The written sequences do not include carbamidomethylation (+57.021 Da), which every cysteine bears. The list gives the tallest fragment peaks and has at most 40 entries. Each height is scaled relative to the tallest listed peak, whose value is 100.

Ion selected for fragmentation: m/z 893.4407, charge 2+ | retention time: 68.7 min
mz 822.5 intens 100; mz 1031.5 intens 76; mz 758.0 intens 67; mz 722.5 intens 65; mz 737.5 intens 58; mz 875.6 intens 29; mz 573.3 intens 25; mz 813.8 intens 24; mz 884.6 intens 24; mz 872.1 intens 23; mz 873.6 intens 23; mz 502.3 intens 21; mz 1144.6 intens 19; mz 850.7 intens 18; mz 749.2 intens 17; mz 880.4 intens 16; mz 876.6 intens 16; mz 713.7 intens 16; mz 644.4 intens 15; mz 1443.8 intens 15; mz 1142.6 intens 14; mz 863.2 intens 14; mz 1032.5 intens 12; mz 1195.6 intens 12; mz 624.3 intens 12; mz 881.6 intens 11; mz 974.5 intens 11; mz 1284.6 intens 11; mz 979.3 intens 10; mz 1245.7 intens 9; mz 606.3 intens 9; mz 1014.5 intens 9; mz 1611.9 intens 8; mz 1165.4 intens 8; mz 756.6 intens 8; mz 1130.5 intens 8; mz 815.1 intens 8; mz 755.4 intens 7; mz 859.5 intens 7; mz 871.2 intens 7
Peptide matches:
- [Carbamyl]-VEAPTTLGDNTAANNVR | more likely than not
Peak identities: 502.3 -> y4 | 573.3 -> y5 | 644.4 -> y6 | 859.5 -> y8 | 974.5 -> y9 | 1031.5 -> y10 | 1144.6 -> y11 | 1245.7 -> y12 | 1443.8 -> y14 | 722.5 -> y14²⁺ | 758.0 -> y15²⁺ | 822.5 -> y16²⁺ | 755.4 -> b7 | 1142.6 -> b11 | 1284.6 -> b13 | 1611.9 -> b16 | 1014.5 -> y10-NH3 | 624.3 -> b6-H2O | 737.5 -> b7-H2O | 1195.6 -> b12-H2O | 884.6 -> p-H2O²⁺ | 1032.5 -> y10 M+1

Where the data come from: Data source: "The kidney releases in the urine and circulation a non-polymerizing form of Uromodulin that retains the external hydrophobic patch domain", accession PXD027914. Taxon: Homo sapiens. Sample conditions: method: Orbitrap Fusion Lumos, trypsin digest, CID. For digestion, trypsin was used. The fragments were produced by CID. Fragments were measured at unit resolution, so match them within 0.5 m/z.